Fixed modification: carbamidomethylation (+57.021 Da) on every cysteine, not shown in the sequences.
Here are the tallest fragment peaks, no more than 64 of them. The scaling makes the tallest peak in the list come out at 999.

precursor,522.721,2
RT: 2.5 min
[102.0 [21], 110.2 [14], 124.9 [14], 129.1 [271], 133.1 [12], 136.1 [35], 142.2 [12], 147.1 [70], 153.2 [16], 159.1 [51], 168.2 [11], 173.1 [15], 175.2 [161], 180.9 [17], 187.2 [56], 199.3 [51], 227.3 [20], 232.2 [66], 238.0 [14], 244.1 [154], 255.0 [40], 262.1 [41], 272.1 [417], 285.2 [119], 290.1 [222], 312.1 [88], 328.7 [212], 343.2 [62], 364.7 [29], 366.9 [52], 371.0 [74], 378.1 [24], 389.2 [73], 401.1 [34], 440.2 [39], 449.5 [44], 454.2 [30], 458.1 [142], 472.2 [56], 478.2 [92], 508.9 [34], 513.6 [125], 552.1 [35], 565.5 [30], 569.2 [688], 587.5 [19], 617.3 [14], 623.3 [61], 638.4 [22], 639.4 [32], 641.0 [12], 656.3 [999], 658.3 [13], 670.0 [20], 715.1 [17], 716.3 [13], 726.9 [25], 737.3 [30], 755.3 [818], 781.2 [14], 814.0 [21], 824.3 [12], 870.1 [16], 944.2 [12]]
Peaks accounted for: a1 102.0 | y1 175.2 | a2 262.1 | b2-H2O 272.1 | y4++ 285.2 | b2 290.1 | y2 312.1 | y5++ 328.7 | b3-H2O 371.0 | y6++ 378.1 | b3 389.2 | y3-H2O 454.2 | b4-H2O or y7++ 458.1 | y3 472.2 | p-H2O++ 513.6 | y4 569.2 | y5-H2O 638.4 | y5 656.3 | y6-H2O 737.3 | y6 755.3
Hits:
  ECVSPCHR | 99%
PTMs: only the fixed ones
Formula: C40H65N15O14S2
Matched intensity: 72%
Precursor neutral mass: 1043.427 Da

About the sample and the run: Enzyme used for proteolysis: trypsin. Instrument for these spectra: Orbitrap Fusion Lumos. MS2 resolution: low (0.5 m/z tolerance).